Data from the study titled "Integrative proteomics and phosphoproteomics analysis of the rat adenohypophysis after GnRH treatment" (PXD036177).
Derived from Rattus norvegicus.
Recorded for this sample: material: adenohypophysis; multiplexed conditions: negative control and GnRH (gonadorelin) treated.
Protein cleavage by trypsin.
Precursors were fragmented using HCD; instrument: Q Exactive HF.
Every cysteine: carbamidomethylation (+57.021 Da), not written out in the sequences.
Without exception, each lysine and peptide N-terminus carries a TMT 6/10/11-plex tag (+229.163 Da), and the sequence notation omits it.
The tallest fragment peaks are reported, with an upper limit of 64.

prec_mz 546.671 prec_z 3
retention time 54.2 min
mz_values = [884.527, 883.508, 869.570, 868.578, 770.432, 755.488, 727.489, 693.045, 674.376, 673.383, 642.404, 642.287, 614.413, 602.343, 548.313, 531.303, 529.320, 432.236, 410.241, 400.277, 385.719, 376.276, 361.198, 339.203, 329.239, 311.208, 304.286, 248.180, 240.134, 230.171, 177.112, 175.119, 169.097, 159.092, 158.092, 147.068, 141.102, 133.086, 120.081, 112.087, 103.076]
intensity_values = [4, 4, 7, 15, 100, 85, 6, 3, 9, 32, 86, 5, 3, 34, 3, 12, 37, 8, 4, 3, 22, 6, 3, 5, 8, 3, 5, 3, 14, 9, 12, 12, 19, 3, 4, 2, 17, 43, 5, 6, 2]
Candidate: VAELLLPAAVAWR, probability 99%
Modified residues: only the fixed ones; Formula: C75[13C]4H129N18[15N]O18; Calculated mass: 1636.9868 Da; Intensity explained: 83%; Bond coverage: 12 of 12; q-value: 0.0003; From protein: Queuosine 5'-phosphate N-glycosylase/hydrolase (Qng1, A6KAK3); Precursor neutral mass: 1636.991 Da; Order not shown by the fragments: none
Assignments:
mz,ion
112.09,imm R-NH3
141.10,PA-CO internal
158.09,y1-NH3
159.09,imm W
169.10,PA internal
175.12,y1
230.17,cleaved tag
240.13,PAA internal
329.24,b1
339.20,PAAV internal
361.20,y2
385.72,y7^2+
400.28,b2
410.24,PAAVA internal
432.24,y3
529.32,b3
531.30,y4
602.34,y5
614.41,a4
642.40,b4
673.38,y6
727.49,a5
755.49,b5
770.43,y7
868.58,b6
883.51,y8